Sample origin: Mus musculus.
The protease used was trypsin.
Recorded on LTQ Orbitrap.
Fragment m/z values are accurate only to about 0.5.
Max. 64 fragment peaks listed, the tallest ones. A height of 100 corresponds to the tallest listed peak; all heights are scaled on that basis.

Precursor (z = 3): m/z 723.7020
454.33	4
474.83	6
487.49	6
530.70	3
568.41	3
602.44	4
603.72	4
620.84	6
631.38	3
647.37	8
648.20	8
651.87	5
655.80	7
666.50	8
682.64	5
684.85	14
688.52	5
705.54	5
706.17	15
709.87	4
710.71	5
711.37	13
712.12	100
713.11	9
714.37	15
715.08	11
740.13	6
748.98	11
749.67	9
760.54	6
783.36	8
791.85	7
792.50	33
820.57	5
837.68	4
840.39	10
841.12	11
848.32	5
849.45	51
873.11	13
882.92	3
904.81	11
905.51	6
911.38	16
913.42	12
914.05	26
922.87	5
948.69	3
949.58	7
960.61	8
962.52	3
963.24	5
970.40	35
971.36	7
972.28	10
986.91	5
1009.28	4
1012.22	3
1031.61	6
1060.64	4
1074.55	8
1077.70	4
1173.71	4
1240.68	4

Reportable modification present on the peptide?
Yes, modified as follows: a heavy SILAC label on K18 and a heavy SILAC label on K19.

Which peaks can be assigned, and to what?
y15++ at 849.45, y17++ at 970.40, y14++ at 792.50, y16++ at 914.05, b9-H2O at 911.38, y12++ at 684.85, y13++ at 748.98, b8-H2O or y15-H2O++ at 840.39, b7-H2O or y14-H2O++ at 783.36, y11-H2O++ or y17+++ at 647.37, b10-H2O at 1074.55, b12-H2O++ at 666.50, y8 at 949.58, y4 at 487.49, y10++ at 620.84, y7 at 820.57, y9 at 1077.70, y10 at 1240.68, y5 at 602.44

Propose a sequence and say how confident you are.
1. QTIENSQGAYQEAFDISK[Label:13C(6)]K[Label:13C(6)] (0.99)

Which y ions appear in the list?
y4, y5, y7, y8, y9, y10, y12, y13, y14, y15, y16 and y17.

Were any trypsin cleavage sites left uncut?
Zero.